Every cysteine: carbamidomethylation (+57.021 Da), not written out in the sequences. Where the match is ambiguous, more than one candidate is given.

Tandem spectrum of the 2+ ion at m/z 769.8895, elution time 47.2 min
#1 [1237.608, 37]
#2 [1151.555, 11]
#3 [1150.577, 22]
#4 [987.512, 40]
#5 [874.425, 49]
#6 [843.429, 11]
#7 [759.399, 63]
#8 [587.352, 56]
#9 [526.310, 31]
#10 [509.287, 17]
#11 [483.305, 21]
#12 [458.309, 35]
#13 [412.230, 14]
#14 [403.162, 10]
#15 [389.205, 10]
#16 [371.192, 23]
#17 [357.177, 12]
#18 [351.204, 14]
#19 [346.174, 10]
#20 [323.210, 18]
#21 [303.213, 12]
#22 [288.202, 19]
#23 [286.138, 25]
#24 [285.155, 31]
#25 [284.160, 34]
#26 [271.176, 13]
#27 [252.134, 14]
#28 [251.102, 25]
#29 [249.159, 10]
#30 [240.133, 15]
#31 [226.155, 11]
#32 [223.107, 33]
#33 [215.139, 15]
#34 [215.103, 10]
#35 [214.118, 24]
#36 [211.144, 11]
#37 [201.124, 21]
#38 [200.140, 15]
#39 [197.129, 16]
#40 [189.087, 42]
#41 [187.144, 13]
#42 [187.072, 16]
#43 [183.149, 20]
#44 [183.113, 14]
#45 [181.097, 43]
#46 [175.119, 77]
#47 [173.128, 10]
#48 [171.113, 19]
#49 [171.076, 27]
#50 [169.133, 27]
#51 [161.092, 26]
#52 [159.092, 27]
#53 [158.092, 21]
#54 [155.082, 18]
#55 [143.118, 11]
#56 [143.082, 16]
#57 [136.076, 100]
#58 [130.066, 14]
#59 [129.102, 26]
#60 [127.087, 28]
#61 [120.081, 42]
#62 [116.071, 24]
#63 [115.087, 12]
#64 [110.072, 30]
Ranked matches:
1. STISYIDGDEGILR, probability 0.99
Modified residues: none | Formula: C66H107N17O25 | Theoretical neutral mass: 1537.7624 Da | Precursor mass error: +1.3 ppm | Explained intensity: 58% | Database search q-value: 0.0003 | Measured neutral mass: 1537.764 Da | Order not fixed by the main ion series: S1-T2, G8-D9, G11-I12
Fragment matches:
#1 [1237.608, 37] y11+
#2 [1151.555, 11] unknown
#3 [1150.577, 22] y10+
#4 [987.512, 40] y9+
#5 [874.425, 49] y8+
#6 [843.429, 11] unknown
#7 [759.399, 63] y7+
#8 [587.352, 56] y5+
#9 [526.310, 31] unknown
#10 [509.287, 17] unknown
#11 [483.305, 21] unknown
#12 [458.309, 35] y4+
#13 [412.230, 14] unknown
#14 [403.162, 10] unknown
#15 [389.205, 10] b4+
#16 [371.192, 23] b4-H2O+
#17 [357.177, 12] unknown
#18 [351.204, 14] unknown
#19 [346.174, 10] unknown
#20 [323.210, 18] unknown
#21 [303.213, 12] unknown
#22 [288.202, 19] y2+
#23 [286.138, 25] int. IDG
#24 [285.155, 31] unknown
#25 [284.160, 34] b3-H2O+
#26 [271.176, 13] y2-NH3+
#27 [252.134, 14] unknown
#28 [251.102, 25] int. SY
#29 [249.159, 10] unknown
#30 [240.133, 15] unknown
#31 [226.155, 11] unknown
#32 [223.107, 33] int. SY-CO
#33 [215.139, 15] int. TI
#34 [215.103, 10] unknown
#35 [214.118, 24] unknown
#36 [211.144, 11] unknown
#37 [201.124, 21] int. IS
#38 [200.140, 15] unknown
#39 [197.129, 16] int. TI-H2O
#40 [189.087, 42] b2+
#41 [187.144, 13] int. TI-CO
#42 [187.072, 16] int. EG
#43 [183.149, 20] unknown
#44 [183.113, 14] int. IS-H2O
#45 [181.097, 43] unknown
#46 [175.119, 77] y1+
#47 [173.128, 10] int. IS-CO
#48 [171.113, 19] int. GI
#49 [171.076, 27] b2-H2O+
#50 [169.133, 27] unknown
#51 [161.092, 26] a2+
#52 [159.092, 27] unknown
#53 [158.092, 21] y1-NH3+
#54 [155.082, 18] unknown
#55 [143.118, 11] int. GI-CO
#56 [143.082, 16] unknown
#57 [136.076, 100] imm Y
#58 [130.066, 14] unknown
#59 [129.102, 26] unknown
#60 [127.087, 28] unknown
#61 [120.081, 42] unknown
#62 [116.071, 24] unknown
#63 [115.087, 12] unknown
#64 [110.072, 30] unknown

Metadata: The enzyme used for digestion was trypsin. Ion dissociation was performed by HCD.